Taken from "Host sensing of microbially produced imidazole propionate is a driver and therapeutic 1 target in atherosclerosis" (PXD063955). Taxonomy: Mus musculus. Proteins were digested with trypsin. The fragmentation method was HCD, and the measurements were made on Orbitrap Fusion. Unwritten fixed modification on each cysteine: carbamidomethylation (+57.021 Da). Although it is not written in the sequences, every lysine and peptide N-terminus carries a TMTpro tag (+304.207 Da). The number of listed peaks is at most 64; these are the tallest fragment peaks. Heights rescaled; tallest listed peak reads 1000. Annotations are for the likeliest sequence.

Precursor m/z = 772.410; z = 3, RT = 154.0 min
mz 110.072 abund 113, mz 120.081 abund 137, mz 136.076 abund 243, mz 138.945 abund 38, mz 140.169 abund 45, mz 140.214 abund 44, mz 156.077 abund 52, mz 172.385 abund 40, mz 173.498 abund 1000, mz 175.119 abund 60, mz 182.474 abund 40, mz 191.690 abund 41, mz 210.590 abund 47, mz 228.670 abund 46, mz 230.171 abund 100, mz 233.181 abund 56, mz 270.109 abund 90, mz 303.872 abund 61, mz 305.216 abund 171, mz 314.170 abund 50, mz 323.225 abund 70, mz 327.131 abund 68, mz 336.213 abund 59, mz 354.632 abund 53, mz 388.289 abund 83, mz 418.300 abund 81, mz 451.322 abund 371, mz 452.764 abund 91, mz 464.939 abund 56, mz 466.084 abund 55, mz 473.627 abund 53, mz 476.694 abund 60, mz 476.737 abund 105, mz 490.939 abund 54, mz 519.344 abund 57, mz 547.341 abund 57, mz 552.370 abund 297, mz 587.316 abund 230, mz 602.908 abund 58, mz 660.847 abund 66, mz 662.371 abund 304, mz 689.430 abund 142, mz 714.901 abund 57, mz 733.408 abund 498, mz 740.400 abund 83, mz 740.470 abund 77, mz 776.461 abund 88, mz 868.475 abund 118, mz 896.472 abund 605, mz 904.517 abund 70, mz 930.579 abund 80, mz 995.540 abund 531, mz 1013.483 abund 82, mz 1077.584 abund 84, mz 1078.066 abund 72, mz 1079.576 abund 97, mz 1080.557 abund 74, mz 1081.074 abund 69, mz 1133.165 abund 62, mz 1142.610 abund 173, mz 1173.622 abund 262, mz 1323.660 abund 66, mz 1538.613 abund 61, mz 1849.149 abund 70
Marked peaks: 451.322 = y1 +K; 552.370 = y2 +T; 689.430 = y3 +H; 776.461 = y4 +S; 904.517 = y6 +GA; 452.764 = y6²⁺; 1173.622 = y9 +PGD; 587.316 = y9²⁺; 660.847 = y10²⁺ +F; 418.300 = b1 +L; 547.341 = b2 +E; 662.371 = b3 +D; 733.408 = b4 +A; 896.472 = b5 +Y; 995.540 = b6 +V; 1142.610 = b7 +F; 336.213 = y3-H2O²⁺; 519.344 = a2; 868.475 = a5; 270.109 = int(PGD); 327.131 = int(PGDG); 110.072 = immonium H; 120.081 = immonium F; 136.076 = immonium Y; 305.216 = whole tag
Ranked matches: {"LEDAYVFPGDGASHTK": "high"}
Calculated monoisotopic mass: 2314.2091 Da
Explained intensity: 59%
Backbone bonds with an ion: 12 of 15
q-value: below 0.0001
Protein: DNA-directed RNA polymerase III subunit RPC8 (Polr3h, Q9D2C6)
Residues: 54-69
Species: Mus musculus